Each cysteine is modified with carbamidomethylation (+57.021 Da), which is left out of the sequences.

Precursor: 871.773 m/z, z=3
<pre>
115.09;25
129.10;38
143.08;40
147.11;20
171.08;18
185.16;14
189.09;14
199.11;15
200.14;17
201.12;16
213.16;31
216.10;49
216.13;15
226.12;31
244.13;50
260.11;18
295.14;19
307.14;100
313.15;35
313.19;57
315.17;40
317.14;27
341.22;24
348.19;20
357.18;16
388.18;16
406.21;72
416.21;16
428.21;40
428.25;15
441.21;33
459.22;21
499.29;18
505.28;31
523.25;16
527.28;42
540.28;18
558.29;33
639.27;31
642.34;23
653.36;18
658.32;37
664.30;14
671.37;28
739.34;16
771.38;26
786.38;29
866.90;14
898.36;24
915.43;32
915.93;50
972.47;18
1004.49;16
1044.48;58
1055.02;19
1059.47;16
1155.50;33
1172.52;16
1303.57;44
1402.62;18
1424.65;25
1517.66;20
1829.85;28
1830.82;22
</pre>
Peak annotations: [(307.14, "y(2)"), (406.21, "y(3)"), (1044.48, "y(9)"), (313.19, "PSK internal"), (244.13, "b(3)"), (915.93, "y(16)^2 isotope"), (216.10, "SQ internal"), (1303.57, "y(11)"), (527.28, "PSKDV internal"), (315.17, "SQV internal"), (143.08, "b(2)"), (428.21, "PSKD internal"), (129.10, "y(1)-H2O"), (658.32, "PSKDVM internal"), (313.15, "b(4)-H2O"), (1155.50, "y(10)-NH3"), (558.29, "b(6)"), (441.21, "b(5)-H2O"), (915.43, "y(16)^2"), (505.28, "y(4)"), (213.16, "VL internal"), (226.12, "b(3)-H2O"), (671.37, "b(7)"), (1829.85, "y(16)"), (317.14, "TSQ internal"), (771.38, "y(6)"), (115.09, "a(2)"), (341.22, "QVL internal"), (642.34, "y(5)"), (459.22, "b(5)"), (147.11, "y(1)"), (1055.02, "b(20)^2"), (171.08, "TS-H2O internal"), (260.11, "MQ internal"), (653.36, "b(7)-H2O"), (540.28, "b(6)-H2O"), (388.18, "ATSQ internal"), (416.21, "TSQV internal"), (216.13, "a(3)"), (428.25, "SQVL internal"), (189.09, "TS internal"), (866.90, "y(15)^2"), (185.16, "VL-CO internal")]
Peptide call: AATSQVLLPSKDVMQGTDEHVVCK - firm
Mods: only the fixed ones; Formula: C110H185N31O38S2; Protein: Immunoglobulin heavy constant mu (IGHM, P01871); Taxon: Homo sapiens; Measured neutral mass: 2612.297 Da

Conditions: Sample origin: Homo sapiens. Experimental condition: clinical group: histologically normal; time: adult; material: gallbladder; extract: basic reversed-phase peptide fractionation; method: basic reversed-phase fractionation, LTQ Orbitrap Elite; fraction: 07. Fragmentation type: HCD.